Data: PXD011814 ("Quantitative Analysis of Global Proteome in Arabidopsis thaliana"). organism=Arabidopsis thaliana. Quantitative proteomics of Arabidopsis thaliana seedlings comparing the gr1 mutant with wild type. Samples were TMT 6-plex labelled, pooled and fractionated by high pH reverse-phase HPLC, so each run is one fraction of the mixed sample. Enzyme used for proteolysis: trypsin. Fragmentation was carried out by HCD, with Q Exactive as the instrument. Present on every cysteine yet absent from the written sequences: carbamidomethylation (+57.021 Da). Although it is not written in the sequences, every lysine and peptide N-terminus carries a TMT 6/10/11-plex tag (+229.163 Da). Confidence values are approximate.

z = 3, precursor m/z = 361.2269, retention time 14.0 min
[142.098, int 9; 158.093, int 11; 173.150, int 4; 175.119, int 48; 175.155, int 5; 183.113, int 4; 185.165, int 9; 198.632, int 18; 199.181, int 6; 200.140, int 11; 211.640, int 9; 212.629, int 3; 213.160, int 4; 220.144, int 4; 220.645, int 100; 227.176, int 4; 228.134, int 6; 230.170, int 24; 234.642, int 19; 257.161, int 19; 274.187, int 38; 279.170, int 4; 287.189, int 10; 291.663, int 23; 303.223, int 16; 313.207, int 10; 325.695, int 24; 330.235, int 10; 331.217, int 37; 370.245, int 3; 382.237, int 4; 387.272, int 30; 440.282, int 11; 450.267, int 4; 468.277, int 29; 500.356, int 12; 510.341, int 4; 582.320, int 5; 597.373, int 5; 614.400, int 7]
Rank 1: THNLIVR [99%]
Modifications: only the fixed ones
Calculated mass: 1080.6607 Da
Matched intensity: 63%
Backbone bonds with an ion: 6 of 6
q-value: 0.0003
Stretches of unproven order: none
Fragment matches:
| m/z | ion |
|---|---|
| 175.12 | y1 |
| 274.19 | y2 |
| 387.27 | y3 |
| 500.36 | y4 |
| 614.40 | y5 |
| 331.22 | b1 |
| 468.28 | b2 |
| 234.64 | b2++ |
| 582.32 | b3 |
| 291.66 | b3++ |
| 158.09 | y1-NH3 |
| 257.16 | y2-NH3 |
| 370.25 | y3-NH3 |
| 597.37 | y5-NH3 |
| 450.27 | b2-H2O |
| 303.22 | a1 |
| 440.28 | a2 |
| 185.17 | int(IV-CO) |
| 199.18 | int(LI-CO) |
| 200.14 | int(NL-CO) |
| 213.16 | int(IV) |
| 227.18 | int(LI) |
| 228.13 | int(NL) |
| 230.17 | whole tag |